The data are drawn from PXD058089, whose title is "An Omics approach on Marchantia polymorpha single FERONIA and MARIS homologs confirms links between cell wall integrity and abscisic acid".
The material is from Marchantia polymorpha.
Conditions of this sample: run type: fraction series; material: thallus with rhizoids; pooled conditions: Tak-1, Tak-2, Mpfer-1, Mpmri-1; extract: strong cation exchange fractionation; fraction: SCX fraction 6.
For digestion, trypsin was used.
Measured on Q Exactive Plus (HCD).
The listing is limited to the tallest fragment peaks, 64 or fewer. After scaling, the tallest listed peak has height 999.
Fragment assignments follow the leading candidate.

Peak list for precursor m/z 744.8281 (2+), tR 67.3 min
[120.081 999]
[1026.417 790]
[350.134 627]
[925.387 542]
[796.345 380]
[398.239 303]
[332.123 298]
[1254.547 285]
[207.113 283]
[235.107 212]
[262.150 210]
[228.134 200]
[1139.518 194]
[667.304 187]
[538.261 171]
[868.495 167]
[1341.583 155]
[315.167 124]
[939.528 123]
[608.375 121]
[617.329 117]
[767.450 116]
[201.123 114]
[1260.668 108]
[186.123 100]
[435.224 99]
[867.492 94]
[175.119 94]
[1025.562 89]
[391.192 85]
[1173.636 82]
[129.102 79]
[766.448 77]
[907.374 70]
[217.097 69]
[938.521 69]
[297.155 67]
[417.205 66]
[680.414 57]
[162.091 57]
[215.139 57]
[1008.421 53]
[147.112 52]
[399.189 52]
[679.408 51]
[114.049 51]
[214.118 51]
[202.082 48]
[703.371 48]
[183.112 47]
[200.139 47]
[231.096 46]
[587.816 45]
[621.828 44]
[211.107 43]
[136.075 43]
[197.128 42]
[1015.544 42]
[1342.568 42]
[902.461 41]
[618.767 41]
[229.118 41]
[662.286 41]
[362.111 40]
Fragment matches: y1 +R at 175.119, y2 +S at 262.150, y3 +E at 391.192, y4 +F at 538.261, y5 +E at 667.304, y6 +E at 796.345, y7 +E at 925.387, y9 +LT at 1139.518, y10 +D at 1254.547, y11 +S at 1341.583, b2 +FS at 235.107, b3 +D at 350.134, y7-18 at 907.374, y8-18 at 1008.421, y10-18^2 at 618.767, y11-18^2 at 662.286, b2-18 at 217.097, b3-18 at 332.123, a2 at 207.113, LT-18 internal at 197.128, DL-28 internal at 201.123, LT internal at 215.139, DL internal at 229.118, TE internal at 231.096, Imm-F at 120.081
Likeliest peptide: FSDLTEEEFESR, 99%
Modified residues: none
Mass error: +0.0 ppm
Share of listed intensity explained: 58%
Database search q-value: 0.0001
Observed mass: 1487.642 Da
Order taken from the database: L4-T5
Likely interfering peptide: INSFSATSAPLPGPK/2 at m/z 743.90, with y1 at 147.112, b2 at 228.134, b3 at 315.167, y4 at 398.239, y6 at 608.375, y7 at 679.408, y8 at 766.448, y9 at 867.492, y11 at 1025.562